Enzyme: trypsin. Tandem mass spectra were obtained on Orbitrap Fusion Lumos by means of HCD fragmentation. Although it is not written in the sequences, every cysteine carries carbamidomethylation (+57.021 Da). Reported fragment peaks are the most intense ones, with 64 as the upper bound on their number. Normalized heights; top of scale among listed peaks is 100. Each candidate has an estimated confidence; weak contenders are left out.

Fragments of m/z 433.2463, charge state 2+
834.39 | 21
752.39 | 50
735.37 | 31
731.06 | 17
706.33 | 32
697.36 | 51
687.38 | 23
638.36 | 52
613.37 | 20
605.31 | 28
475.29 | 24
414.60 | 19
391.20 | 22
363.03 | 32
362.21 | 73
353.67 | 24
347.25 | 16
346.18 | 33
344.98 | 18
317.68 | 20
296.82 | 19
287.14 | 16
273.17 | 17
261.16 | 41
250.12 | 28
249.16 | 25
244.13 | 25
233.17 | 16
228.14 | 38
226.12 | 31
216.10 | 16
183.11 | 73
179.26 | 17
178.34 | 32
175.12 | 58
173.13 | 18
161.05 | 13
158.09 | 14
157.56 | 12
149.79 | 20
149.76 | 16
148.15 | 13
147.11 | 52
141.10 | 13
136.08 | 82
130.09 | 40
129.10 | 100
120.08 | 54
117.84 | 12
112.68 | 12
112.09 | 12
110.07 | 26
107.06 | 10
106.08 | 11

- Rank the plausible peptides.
  LNYLTNK
Estimated confidence: 0.99

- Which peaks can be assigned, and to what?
  129.10 = y1-H2O+ | 130.09 = y1-NH3+ | 136.08 = imm. Y | 147.11 = y1+ | 228.14 = b2+ | 244.13 = y2-NH3+ | 261.16 = y2+ | 362.21 = y3+ | 391.20 = b3+ | 475.29 = y4+ | 638.36 = y5+ | 735.37 = y6-NH3+ | 752.39 = y6+